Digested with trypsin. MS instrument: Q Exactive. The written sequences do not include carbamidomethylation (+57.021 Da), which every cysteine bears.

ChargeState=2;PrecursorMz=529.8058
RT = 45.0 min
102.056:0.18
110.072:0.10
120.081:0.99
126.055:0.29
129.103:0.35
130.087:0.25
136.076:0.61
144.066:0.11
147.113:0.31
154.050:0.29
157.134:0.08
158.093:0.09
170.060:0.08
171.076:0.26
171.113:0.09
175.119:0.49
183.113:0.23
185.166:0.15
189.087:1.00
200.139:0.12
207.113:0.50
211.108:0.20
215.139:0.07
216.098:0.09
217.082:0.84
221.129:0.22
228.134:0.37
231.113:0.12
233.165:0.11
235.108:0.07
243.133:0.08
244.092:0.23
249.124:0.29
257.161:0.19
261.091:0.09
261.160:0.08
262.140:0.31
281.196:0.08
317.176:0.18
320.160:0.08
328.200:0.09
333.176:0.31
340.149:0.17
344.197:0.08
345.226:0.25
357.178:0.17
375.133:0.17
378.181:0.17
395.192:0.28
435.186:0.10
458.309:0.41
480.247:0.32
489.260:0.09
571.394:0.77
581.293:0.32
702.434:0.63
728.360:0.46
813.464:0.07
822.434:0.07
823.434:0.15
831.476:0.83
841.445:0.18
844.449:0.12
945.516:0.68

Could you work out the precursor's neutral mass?
Mass (neutral) 1057.597 Da, computed as (m/z − 1.00728) × 2.

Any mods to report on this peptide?
Nope.

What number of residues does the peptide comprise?
The peptide is 9 residues long.

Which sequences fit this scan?
INEMILAVR
Confidence: near certain

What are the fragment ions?
102.056 is E immonium | 158.093 is y1-17 | 175.119 is y1 | 200.139 is a2 | 211.108 is b2-17 | 228.134 is b2 | 257.161 is y2-17 | 328.200 is y3-17 | 340.149 is b3-17 | 345.226 is y3 | 357.178 is b3 | 375.133 is internal NEM | 458.309 is y4 | 571.394 is y5 | 702.434 is y6 | 813.464 is y7-18 | 831.476 is y7 | 945.516 is y8
Probable co-eluting peptide: SEIFTFADK [z=2] - 147.113 is y1 | 217.082 is b2 | 262.140 is y2 | 333.176 is y3 | 480.247 is y4 | 581.293 is y5 | 728.360 is y6 | 841.445 is y7